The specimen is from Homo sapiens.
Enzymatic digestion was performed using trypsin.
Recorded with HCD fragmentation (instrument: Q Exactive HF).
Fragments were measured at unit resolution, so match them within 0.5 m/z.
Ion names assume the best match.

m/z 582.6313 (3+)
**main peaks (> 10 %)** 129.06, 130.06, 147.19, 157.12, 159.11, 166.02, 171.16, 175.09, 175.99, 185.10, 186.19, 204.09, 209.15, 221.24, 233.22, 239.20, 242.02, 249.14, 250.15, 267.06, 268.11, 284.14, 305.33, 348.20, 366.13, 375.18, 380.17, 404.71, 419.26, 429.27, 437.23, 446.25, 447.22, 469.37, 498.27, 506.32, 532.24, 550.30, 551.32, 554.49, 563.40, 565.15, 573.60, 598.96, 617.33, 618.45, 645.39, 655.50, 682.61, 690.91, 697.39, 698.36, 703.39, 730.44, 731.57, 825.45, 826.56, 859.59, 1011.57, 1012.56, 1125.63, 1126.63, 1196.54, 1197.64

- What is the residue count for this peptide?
  Its length is 15 residues.

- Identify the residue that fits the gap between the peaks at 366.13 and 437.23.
  Between the peaks lies a gap of 71.10, matching alanine (A), for which the residue mass is 71.04.

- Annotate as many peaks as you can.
  y1-H2O+ (157.12), imm W (159.11), y1+ (175.09), b2-H2O+ (249.14), b2+ (267.06), b3-H2O+ (348.20), b3+ (366.13), y3+ (375.18), b4-H2O+ (419.26), y4-NH3+ (429.27), b4+ (437.23), y4+ (446.25), y4+ iso1 (447.22), y8++ (506.32), b5-H2O+ (532.24), b5+ (550.30), y9++ (563.40), y10++ (598.96), y11++ (655.50), y12++ (690.91), y6+ (697.39), y6+ iso1 (698.36), y13-H2O++ (731.57), y7+ (825.45), y8+ (1011.57), y9+ (1125.63), y9+ iso1 (1126.63), y10+ (1196.54)

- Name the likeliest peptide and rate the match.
  EHVALANWQNHASLR 0.99

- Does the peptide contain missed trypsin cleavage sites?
  Zero.

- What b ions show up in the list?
  b2, b3, b4 and b5.

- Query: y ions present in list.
  y1, y3, y4, y6, y7, y8, y9, y10, y11 and y12.

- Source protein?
  Translation initiation factor eIF2B subunit delta (EIF2B4, Q9UI10), residues 469 to 483.